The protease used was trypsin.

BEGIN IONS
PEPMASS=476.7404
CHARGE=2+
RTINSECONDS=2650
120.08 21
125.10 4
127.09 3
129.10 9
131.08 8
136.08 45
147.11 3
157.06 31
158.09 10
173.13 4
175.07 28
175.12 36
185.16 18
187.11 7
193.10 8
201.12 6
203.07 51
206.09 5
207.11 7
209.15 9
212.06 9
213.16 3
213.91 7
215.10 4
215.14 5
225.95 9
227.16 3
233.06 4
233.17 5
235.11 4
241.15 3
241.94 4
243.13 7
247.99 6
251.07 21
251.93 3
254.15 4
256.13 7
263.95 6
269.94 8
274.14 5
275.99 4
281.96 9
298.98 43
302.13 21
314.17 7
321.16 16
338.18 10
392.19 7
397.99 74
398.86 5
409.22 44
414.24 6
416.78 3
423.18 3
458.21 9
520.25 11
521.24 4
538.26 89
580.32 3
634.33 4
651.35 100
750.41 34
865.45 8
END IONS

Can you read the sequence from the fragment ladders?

The neutral mass is 951.466 Da for the 2+ precursor at m/z 476.7404.

For the y series, read from the C-terminus and start from water plus a proton (19.018):
y1 175.12: +156.10 = R
y2 338.18: +163.06 = Y
y3 409.22: +71.04 = A
y4 538.26: +129.04 = E
y5 651.35: +113.09 = L/I
y6 750.41: +99.06 = V
y7 865.45: +115.04 = D
MH+ exceeds the last y ion by 87.02, corresponding to S

b ions, from the N-terminus, starting at a proton (1.007):
b2 203.07: +202.06 = maybe A + M, or D + S; order not shown
b3 302.13: +99.06 = V

The matched peptide reads SDVLEAYR and has a calculated mass of 951.466 Da. Telling L from I takes more than these masses.

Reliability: 99%
Peak assignments: 175.12 (y(1)), 338.18 (y(2)), 409.22 (y(3)), 538.26 (y(4)), 651.35 (y(5)), 750.41 (y(6)), 865.45 (y(7)), 203.07 (b(2)), 302.13 (b(3)), 158.09 (y(1)-NH3), 321.16 (y(2)-NH3), 392.19 (y(3)-NH3), 520.25 (y(4)-H2O), 175.07 (a(2)), 274.14 (a(3)), 185.16 (int(VL-CO)), 187.11 (int(DV-CO)), 207.11 (int(AY-CO)), 213.16 (int(VL)), 215.10 (int(DV)), 215.14 (int(LE-CO)), 235.11 (int(AY)), 243.13 (int(LE)), 314.17 (int(LEA)), 136.08 (imm. Y)